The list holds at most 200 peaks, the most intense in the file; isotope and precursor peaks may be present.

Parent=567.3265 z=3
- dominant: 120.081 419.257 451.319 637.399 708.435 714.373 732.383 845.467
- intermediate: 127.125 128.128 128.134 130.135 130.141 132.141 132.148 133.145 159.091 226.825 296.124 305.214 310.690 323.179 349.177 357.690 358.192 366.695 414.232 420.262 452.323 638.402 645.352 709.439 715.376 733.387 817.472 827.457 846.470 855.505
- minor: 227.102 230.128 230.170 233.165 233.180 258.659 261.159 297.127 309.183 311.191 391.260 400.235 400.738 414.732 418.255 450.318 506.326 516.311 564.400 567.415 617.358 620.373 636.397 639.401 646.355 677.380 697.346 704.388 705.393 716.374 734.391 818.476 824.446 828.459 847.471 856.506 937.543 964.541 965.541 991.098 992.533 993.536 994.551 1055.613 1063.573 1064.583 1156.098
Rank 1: (tmtpro)-NPESLFAWK(tmtpro) (high)
Mods: a TMTpro tag on the N-terminus and a TMTpro tag on K9 | Mass error: -0.8 ppm | Explained intensity: 85% | From protein: Vitamin B12-dependent ribonucleotide reductase (nrdJ, Q6MNP6) | Species: Bdellovibrio bacteriovorus | Order not fixed by the main ion series: none
Fragment ions: 419.257: b1+; 451.319: y1+; 637.399: y2+; 714.373: b4-H2O+; 732.383: b4+; 120.081: Imm-F; 845.467: b5+; 708.435: y3+; 715.376: b4-H2O+ 13C; 638.402: y2+ 13C; 733.387: b4+ 13C; 159.091: Imm-W; 310.690: y2-NH3++; 846.470: b5+ 13C; 645.352: b3+; 132.141: reporter ion; 132.148: reporter ion; 452.323: y1+ 13C; 827.457: b5-H2O+; 133.145: reporter ion; 709.439: y3+ 13C; 130.141: reporter ion; 420.262: b1+ 13C; 130.135: reporter ion; 128.128: reporter ion; 817.472: a5+; 128.134: reporter ion; 127.125: reporter ion; 855.505: y4+; 305.214: tag ion; 646.355: b3+ 13C; 992.533: b6+; 828.459: b5-H2O+ 13C; 311.191: y2-NH3++ 13C; 856.506: y4+ 13C; 704.388: a4+; 993.536: b6+ 13C; 391.260: a1+; 1064.583: b7+ 13C; 617.358: a3+; 227.102: int. PE; 1063.573: b7+; 818.476: a5+ 13C; 620.373: y2-NH3+; 847.471: b5+ 13C2; 716.374: b4-H2O+ 13C2; 516.311: b2+; 734.391: b4+ 13C2; 639.401: y2+ 13C2; 261.159: int. LF; 705.393: a4+ 13C; 233.165: int. LF-CO; 964.541: a6+; 965.541: a6+ 13C; 1055.613: y6+

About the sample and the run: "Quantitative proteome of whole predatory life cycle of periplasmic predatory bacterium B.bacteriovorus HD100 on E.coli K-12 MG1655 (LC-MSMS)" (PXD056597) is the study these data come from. The sample was sourced from Bdellovibrio bacteriovorus HD100. The sample: strain: HD100 and K-12 MG1655; material: cell pellet; genotype: wild type; medium: Ca/HEPES buffer. The digest was prepared with trypsin. Instrument used: Orbitrap Fusion Lumos.